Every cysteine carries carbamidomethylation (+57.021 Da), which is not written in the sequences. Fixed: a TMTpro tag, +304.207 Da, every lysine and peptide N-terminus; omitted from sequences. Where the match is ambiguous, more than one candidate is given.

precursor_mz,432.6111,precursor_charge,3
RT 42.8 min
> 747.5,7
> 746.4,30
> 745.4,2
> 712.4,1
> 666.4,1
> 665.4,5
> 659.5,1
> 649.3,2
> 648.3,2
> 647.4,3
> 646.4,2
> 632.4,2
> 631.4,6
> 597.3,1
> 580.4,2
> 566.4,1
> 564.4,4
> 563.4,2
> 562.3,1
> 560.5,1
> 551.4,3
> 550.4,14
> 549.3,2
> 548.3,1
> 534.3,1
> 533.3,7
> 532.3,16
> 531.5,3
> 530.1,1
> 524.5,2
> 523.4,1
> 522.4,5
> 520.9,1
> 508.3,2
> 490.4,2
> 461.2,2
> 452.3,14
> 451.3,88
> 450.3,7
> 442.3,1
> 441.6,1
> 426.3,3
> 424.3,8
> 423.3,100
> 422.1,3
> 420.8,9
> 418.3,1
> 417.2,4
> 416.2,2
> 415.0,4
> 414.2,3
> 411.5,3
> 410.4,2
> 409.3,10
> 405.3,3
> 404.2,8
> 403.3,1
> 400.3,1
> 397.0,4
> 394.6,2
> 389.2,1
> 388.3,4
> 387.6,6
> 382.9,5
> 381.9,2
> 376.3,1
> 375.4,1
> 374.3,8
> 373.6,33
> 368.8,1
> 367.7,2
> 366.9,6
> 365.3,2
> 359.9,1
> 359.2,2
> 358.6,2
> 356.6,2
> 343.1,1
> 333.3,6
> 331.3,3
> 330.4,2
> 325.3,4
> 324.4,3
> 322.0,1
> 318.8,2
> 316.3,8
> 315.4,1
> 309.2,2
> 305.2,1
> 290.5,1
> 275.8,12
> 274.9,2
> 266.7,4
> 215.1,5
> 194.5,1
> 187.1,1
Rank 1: SIGSPVK, likely, 75%; alternatively SSGIPVK, unlikely, 15%
Different peptides fit this precursor.
Neutral mass: 1294.811 Da
Ions assigned (best match): y1 = 451.3; y2 = 550.4; y2++ = 275.8; y3 = 647.4; b5 = 746.4; b5++ = 373.6; b6++ = 423.3; y2-H2O = 532.3; b4-H2O++ = 316.3; y1 iso1 = 452.3; y2-H2O iso1 = 533.3; y2 iso1 = 551.4; y3 iso1 = 648.3; b5 iso1 = 747.5

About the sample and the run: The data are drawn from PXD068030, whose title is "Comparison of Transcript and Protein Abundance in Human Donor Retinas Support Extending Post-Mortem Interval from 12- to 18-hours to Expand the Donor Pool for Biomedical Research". Biological source: Homo sapiens. Experimental condition: material: retina (macular punch inferior to fovea); mixed in multiplex: post-mortem interval 12 h and 18 h, 7 donors; fraction: high pH fraction 24% acetonitrile. The digest was prepared with trypsin. Tandem mass spectra were obtained on Orbitrap Eclipse by means of CID fragmentation. The fragment scans are low resolution (about ±0.5 m/z).